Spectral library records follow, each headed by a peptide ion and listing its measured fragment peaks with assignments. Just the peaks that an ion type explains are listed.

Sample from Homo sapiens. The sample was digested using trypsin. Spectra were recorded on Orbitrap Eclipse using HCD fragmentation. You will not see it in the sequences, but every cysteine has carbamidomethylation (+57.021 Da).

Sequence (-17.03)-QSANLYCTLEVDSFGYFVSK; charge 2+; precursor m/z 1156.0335
234.145 20 y2
333.212 11 y3
384.152 41 b4
469.241 7 a5
480.280 19 y4
497.233 100 b5
660.297 28 b6
700.362 14 y6
934.458 15 y8
1049.502 18 y9
1148.569 19 y10
1277.615 14 y11
1390.671 11 y12
1491.732 9 y13
1651.751 10 y14
Confidence in the match: 0.99

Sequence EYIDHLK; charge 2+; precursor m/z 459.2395
129.102 100 y1-H2O
130.086 25 y1-NH3
136.076 40 imm. Y
147.113 30 y1
223.155 7 int. HL-CO
229.119 6 int. ID
251.149 15 int. HL
253.093 25 int. DH
260.197 19 y2
265.117 41 a2
275.103 7 b2-H2O
313.185 14 y5++
366.177 41 int. IDH
397.256 25 y3
450.232 25 precursor-H2O++
479.259 15 int. IDHL
494.271 8 y4-H2O
512.283 48 y4
607.352 6 y5-H2O
625.365 62 y5
640.272 8 b5-H2O
788.426 6 y6
Confidence in the match: 0.99